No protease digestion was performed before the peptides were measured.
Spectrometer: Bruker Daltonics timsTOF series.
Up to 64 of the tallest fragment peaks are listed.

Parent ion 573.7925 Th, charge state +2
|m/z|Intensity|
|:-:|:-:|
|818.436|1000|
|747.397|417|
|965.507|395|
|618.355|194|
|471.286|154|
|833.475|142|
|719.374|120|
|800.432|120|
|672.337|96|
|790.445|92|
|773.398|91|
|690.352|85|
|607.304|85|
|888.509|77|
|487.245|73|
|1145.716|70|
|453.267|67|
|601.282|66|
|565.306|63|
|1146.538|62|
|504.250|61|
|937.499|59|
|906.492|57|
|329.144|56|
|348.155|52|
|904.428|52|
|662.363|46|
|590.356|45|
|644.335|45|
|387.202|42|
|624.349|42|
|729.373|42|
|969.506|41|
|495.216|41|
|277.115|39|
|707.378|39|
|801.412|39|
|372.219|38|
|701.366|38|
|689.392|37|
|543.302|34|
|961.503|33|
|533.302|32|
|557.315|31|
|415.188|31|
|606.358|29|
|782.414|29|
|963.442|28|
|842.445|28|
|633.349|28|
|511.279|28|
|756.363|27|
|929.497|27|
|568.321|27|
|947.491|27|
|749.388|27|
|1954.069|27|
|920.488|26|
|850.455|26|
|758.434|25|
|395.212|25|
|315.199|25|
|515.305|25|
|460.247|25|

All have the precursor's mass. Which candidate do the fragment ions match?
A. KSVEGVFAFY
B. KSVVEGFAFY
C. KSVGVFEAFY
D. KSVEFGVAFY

Answer: C
Matches (b and y ions) = 5 for A, 6 for B, 8 for C and 5 for D.

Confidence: near certain
Fragment annotation:
- internal-FE, 277.115
- b3, 315.199
- y2, 329.144
- internal-FEA, 348.155
- b4, 372.219
- b5-H2O, 453.267
- b5, 471.286
- internal-FEAF, 495.216
- a6, 590.356
- b6, 618.355
- b7-H2O, 729.373
- b7, 747.397
- a8, 790.445
- b8-H2O, 800.432
- b8-NH3, 801.412
- b8, 818.436
- a9, 937.499
- b9-H2O, 947.491
- b9, 965.507